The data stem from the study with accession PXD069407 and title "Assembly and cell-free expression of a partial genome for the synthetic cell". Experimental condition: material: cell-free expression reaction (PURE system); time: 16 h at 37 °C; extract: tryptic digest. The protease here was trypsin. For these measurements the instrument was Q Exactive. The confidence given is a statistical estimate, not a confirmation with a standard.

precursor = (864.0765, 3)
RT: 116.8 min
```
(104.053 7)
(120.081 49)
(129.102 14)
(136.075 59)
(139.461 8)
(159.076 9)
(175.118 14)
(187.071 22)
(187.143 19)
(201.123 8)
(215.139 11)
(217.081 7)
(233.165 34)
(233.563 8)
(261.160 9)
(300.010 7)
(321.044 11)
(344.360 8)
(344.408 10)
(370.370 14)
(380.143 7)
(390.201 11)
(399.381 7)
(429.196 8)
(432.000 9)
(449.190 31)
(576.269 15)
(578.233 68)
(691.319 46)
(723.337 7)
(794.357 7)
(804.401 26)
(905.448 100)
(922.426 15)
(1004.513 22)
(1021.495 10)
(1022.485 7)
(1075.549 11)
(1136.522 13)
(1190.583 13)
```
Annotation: 175.118 y1 | 449.190 y4 | 578.233 y5 | 691.319 y6 | 804.401 y7 | 905.448 y8 | 1004.513 y9 | 1075.549 y10 | 1190.583 y11 | 261.160 b2 | 390.201 b3 | 576.269 b5 | 723.337 b6 | 922.426 b8 | 1021.495 b9 | 1136.522 b10 | 233.165 a2 | 159.076 int AD-CO | 187.071 int AD | 187.143 int TI-CO | 201.123 int VT | 215.139 int TI | 217.081 int TD | 380.143 int DYT | 429.196 int IEAD | 120.081 immonium F | 136.075 immonium Y
Suggested sequence: FIEADFAQVDYTDAVTILENCGR [high, 99%]
Mods: none | Theoretical neutral mass: 2589.2057 Da | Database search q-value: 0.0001 | Neutral mass: 2589.208 Da